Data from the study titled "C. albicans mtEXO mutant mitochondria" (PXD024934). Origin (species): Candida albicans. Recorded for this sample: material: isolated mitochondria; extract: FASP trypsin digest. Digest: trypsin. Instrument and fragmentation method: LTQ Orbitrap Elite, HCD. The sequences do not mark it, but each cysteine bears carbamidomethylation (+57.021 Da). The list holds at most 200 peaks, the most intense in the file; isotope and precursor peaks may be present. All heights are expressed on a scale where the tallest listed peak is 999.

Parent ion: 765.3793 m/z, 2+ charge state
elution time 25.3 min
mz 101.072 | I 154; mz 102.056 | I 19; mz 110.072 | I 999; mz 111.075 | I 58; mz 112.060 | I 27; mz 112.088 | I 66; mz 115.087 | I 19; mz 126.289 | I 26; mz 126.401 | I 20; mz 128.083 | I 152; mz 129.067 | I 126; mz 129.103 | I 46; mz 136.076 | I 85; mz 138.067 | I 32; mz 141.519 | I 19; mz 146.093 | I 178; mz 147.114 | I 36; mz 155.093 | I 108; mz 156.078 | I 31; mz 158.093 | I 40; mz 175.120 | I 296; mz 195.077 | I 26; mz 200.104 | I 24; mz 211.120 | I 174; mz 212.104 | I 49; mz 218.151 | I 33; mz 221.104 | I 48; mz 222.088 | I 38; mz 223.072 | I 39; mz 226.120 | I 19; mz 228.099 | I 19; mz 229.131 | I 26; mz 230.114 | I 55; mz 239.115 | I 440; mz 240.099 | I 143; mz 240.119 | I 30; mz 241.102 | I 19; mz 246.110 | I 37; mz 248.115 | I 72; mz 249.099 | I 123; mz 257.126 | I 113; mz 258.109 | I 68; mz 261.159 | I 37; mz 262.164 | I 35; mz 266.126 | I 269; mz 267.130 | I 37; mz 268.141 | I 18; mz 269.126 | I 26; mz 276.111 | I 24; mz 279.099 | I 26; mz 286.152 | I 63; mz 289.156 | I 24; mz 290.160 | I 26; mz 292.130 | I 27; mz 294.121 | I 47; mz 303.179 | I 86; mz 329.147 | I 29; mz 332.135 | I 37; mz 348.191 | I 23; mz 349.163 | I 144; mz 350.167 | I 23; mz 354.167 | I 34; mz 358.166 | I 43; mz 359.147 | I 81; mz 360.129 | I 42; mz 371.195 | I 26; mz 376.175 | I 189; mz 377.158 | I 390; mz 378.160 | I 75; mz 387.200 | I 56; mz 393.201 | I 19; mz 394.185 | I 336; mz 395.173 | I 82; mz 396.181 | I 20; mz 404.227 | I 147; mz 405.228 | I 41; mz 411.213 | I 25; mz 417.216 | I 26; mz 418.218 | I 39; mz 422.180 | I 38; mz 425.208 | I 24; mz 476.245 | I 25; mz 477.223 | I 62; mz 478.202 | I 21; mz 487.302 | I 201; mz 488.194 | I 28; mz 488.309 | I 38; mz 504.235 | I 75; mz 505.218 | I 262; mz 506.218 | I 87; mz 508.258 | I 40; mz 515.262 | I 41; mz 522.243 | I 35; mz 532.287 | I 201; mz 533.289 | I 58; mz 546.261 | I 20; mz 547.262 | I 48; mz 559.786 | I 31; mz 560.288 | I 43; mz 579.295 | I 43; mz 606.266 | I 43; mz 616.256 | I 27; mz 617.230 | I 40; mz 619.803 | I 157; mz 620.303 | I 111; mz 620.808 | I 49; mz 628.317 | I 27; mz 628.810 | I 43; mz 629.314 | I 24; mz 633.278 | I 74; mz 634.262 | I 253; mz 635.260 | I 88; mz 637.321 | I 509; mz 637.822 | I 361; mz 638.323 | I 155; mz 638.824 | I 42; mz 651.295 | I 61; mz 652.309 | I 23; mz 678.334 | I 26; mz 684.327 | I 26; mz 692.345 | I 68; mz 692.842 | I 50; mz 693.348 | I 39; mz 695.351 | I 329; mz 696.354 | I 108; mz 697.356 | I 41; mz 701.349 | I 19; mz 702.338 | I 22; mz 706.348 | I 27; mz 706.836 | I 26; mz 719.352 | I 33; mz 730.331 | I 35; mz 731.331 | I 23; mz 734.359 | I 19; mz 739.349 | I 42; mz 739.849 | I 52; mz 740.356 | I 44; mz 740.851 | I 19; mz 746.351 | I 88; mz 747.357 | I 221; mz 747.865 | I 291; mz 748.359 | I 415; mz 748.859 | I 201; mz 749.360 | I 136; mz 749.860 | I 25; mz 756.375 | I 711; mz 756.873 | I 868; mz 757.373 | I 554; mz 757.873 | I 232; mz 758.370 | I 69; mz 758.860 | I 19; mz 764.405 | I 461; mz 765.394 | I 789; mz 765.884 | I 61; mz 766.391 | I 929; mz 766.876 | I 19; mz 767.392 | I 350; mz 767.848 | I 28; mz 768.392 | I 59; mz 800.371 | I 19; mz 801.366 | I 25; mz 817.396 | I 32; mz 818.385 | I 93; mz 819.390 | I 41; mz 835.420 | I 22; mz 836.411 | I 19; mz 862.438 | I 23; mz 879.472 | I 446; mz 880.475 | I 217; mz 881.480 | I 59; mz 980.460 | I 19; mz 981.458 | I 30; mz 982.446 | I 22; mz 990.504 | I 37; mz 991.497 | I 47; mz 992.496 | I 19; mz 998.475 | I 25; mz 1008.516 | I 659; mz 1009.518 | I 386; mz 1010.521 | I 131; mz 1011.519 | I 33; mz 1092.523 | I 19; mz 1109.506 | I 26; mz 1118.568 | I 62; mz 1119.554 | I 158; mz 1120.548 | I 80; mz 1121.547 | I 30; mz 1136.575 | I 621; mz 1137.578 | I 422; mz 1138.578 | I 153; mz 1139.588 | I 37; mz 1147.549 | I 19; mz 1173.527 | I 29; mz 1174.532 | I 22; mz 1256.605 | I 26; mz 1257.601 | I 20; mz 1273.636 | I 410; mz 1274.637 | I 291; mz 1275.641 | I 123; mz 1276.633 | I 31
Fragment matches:
  175.120 y1 +R
  303.179 y2 +Q
  404.227 y3 +T
  532.287 y4 +Q
  695.351 y5 +Y
  879.472 y7 +LA
  1008.516 y8 +E
  1136.575 y9 +Q
  1273.636 y10 +H
  637.321 y10++
  701.349 y11++ +Q
  257.126 b2 +QQ
  394.185 b3 +H
  522.243 b4 +Q
  998.475 b8
  158.093 y1-NH3
  286.152 y2-NH3
  387.200 y3-NH3
  515.262 y4-NH3
  862.438 y7-NH3
  990.504 y8-H2O
  991.497 y8-NH3
  1118.568 y9-H2O
  1119.554 y9-NH3
  559.786 y9-H2O++
  1256.605 y10-NH3
  628.317 y10-H2O++
  628.810 y10-NH3++
  692.345 y11-H2O++
  239.115 b2-H2O
  240.099 b2-NH3
  376.175 b3-H2O
  377.158 b3-NH3
  504.235 b4-H2O
  505.218 b4-NH3
  633.278 b5-H2O
  634.262 b5-NH3
  817.396 b7-H2O
  818.385 b7-NH3
  980.460 b8-H2O
  1109.506 b9-NH3
  101.072 a1
  229.131 a2
  756.375 prec-H2O++
  756.873 prec-NH3++
  212.104 QT-H2O internal
  230.114 QT internal
  258.109 QE internal
  266.126 QH internal
  292.130 YQ internal
  348.191 LAY internal
  371.195 QEL internal
  102.056 imm E
  110.072 imm H
  112.088 imm R-NH3
  136.076 imm Y
  111.075 imm H isotope
  240.119 b2-H2O isotope
  241.102 b2-NH3 isotope
  267.130 QH internal isotope
  378.160 b3-NH3 isotope
  405.228 y3 isotope
  506.218 b4-NH3 isotope
  533.289 y4 isotope
  560.288 y9-H2O++ isotope
  629.314 y10-NH3++ isotope
  635.260 b5-NH3 isotope
  637.822 y10++ isotope
  638.323 y10++ 2nd isotope
  638.824 y10++ 3rd isotope
  692.842 y11-H2O++ isotope
  693.348 y11-H2O++ 2nd isotope
  696.354 y5 isotope
  697.356 y5 2nd isotope
  757.373 prec-NH3++ isotope
  757.873 prec-NH3++ 2nd isotope
  758.370 prec-NH3++ 3rd isotope
  819.390 b7-NH3 isotope
  880.475 y7 isotope
  881.480 y7 2nd isotope
  992.496 y8-NH3 isotope
  1009.518 y8 isotope
  1010.521 y8 2nd isotope
  1011.519 y8 3rd isotope
  1120.548 y9-NH3 isotope
  1121.547 y9-NH3 2nd isotope
  1137.578 y9 isotope
  1138.578 y9 2nd isotope
  1139.588 y9 3rd isotope
  1257.601 y10-NH3 isotope
  1274.637 y10 isotope
  1275.641 y10 2nd isotope
Proposed peptide: QQHQELAYQTQR - 99%
PTMs: none; Molecular formula: C64H100N22O22; Intensity explained: 64%; Precursor neutral mass: 1528.744 Da; Residues the ladder does not order: L6-A7